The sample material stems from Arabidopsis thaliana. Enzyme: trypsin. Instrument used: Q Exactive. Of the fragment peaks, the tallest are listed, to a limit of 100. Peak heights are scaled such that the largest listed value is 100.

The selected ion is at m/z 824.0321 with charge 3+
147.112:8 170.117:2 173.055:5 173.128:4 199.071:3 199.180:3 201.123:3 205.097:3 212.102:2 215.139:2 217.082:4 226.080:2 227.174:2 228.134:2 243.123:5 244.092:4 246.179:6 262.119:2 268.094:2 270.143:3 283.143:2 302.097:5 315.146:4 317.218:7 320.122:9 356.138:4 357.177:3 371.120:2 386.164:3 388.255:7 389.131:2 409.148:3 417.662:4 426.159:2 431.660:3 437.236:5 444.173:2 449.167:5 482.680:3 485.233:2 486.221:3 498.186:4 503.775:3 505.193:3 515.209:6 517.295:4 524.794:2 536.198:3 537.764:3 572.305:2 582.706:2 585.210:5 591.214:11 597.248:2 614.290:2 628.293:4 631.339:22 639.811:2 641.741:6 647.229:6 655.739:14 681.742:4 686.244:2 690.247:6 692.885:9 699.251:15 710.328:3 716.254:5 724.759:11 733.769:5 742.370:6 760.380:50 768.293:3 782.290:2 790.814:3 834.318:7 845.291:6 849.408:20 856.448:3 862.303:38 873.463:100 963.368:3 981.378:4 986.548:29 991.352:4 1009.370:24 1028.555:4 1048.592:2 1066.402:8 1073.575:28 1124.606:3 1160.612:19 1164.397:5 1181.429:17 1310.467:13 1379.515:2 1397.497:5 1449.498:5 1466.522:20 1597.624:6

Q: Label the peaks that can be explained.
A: y1 (147.112), y2 (246.179), y3 (317.218), y4 (388.255), y5 (517.295), y6 (631.339), y7 (760.380), y8 (873.463), y8++ (437.236), y9 (986.548), y10 (1073.575), y11 (1160.612), b3 (356.138), b5 (585.210), b6 (699.251), b7 (862.303), b7++ (431.660), b8 (1009.370), b8++ (505.193), b9 (1066.402), b10 (1181.429), b10++ (591.214), b11 (1310.467), b11++ (655.739), b12 (1397.497), b14 (1597.624), y7-H2O (742.370), y8-NH3 (856.448), y11-NH3++ (572.305), b7-NH3 (845.291), b10-NH3 (1164.397), b10-NH3++ (582.706), b11-NH3++ (647.229), b12-H2O++ (690.247), b13-H2O (1466.522), b13-H2O++ (733.769), a7 (834.318), internal GD (173.055), internal SI-CO (173.128), internal ES-H2O (199.071), internal II-CO (199.180), internal SI (201.123), internal FG (205.097), internal ES (217.082), internal EN-H2O (226.080), internal II (227.174), internal EN (244.092), internal GDE (302.097), internal FGD (320.122), internal IEN (357.177), internal NEAA (386.164), internal GDES (389.131), internal ENEA (444.173), internal FGDE (449.167), internal IENE (486.221)

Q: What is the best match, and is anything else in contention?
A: SMHDNNYFGDESSIIENEAAVK (confidence 99%)

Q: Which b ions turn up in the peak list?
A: b3, b5, b6, b7, b8, b9, b10, b11, b12 and b14.

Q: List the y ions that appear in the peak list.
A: y1, y2, y3, y4, y5, y6, y7, y8, y9, y10 and y11.